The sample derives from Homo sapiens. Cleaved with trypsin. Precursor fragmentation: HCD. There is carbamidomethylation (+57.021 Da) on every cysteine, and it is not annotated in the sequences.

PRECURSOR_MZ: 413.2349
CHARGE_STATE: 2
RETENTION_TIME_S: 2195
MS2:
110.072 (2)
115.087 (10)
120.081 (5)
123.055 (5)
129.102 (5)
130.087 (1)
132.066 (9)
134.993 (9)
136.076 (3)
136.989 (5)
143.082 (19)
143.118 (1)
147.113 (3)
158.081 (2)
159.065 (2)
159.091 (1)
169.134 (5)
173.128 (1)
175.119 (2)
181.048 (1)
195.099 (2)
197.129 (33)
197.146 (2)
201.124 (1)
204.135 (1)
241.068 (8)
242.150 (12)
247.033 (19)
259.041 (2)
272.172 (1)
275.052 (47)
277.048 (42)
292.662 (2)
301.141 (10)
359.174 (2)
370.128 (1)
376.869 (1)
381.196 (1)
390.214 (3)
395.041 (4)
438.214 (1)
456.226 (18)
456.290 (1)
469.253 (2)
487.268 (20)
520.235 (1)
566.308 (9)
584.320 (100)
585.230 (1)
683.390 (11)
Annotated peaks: 147.113 (y1) | 204.135 (y2) | 390.214 (y3) | 487.268 (y4) | 584.320 (y5) | 292.662 (y5^2) | 683.390 (y6) | 143.082 (b2) | 242.150 (b3) | 129.102 (y1-H2O) | 130.087 (y1-NH3) | 469.253 (y4-H2O) | 115.087 (a2) | 169.134 (VP-CO internal) | 197.129 (VP internal) | 438.214 (PPWG internal) | 159.091 (immonium W)
Best hit: AAVPPWGK
Probability: 0.99
Alternative assignments: none
Modifications: none
Chemical formula: C40H60N10O9
Share of listed intensity explained: 51%
Backbone bonds with an ion: 6 of 7
Protein: ATP-binding cassette sub-family C member 11 (ABCC11, Q96J66)
Organism: Homo sapiens
Measured neutral mass: 824.455 Da
Order taken from the database: none